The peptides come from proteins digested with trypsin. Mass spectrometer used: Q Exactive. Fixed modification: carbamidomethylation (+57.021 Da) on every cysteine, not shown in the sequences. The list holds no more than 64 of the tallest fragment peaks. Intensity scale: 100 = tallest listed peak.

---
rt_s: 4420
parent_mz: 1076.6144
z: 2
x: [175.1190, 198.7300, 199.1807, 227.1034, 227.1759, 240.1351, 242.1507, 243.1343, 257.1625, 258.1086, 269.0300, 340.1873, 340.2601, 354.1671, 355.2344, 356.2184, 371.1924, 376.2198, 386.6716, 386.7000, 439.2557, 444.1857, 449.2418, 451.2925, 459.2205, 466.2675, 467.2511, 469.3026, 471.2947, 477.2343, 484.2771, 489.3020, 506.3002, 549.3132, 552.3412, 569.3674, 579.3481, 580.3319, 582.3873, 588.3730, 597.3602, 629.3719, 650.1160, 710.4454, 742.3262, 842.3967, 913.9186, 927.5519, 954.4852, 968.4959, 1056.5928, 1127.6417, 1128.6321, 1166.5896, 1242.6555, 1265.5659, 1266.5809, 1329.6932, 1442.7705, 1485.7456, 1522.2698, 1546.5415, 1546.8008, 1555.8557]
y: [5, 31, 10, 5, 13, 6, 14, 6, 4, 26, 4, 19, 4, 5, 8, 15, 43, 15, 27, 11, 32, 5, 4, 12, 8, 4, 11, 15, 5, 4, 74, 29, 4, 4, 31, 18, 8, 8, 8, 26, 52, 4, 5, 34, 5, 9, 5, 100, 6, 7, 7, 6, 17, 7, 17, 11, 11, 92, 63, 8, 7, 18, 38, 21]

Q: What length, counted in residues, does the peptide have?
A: Peptide length = 19 residues.

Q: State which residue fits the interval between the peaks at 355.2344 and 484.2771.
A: Taking the difference yields 129.0427, in agreement with glutamate (E), residue mass 129.0426.

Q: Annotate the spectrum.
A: 376.2198 = y3 | 489.3020 = y4 | 588.3730 = y5 | 927.5519 = y8 | 1056.5928 = y9 | 1127.6417 = y10 | 1242.6555 = y11 | 1329.6932 = y12 | 1442.7705 = y13 | 1555.8557 = y14 | 227.1759 = b2 | 355.2344 = b3 | 484.2771 = b4 | 597.3602 = b5 | 710.4454 = b6 | 257.1625 = y2-H2O | 471.2947 = y4-H2O | 466.2675 = b4-H2O | 467.2511 = b4-NH3 | 579.3481 = b5-H2O | 580.3319 = b5-NH3 | 199.1807 = a2 | 569.3674 = a5 | 227.1034 = int. EP | 242.1507 = int. LQ | 243.1343 = int. EL | 258.1086 = int. QE | 340.1873 = int. PEI | 340.2601 = int. LLI | 356.2184 = int. ELL | 371.1924 = int. LQE | 439.2557 = int. PEIV | 469.3026 = int. ELLI | 552.3412 = int. PEIVL

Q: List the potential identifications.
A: LLQELLISDAEPEIVLTQK
Assignment confidence: confident
Close rivals: none in contention

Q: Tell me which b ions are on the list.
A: b2, b3, b4, b5 and b6.

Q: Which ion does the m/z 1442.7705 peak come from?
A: mz=1442.7705; ion=y13; description=the last 13 residues (ISDAEPEIVLTQK), charge 1+

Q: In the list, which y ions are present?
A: y3, y4, y5, y8, y9, y10, y11, y12, y13 and y14.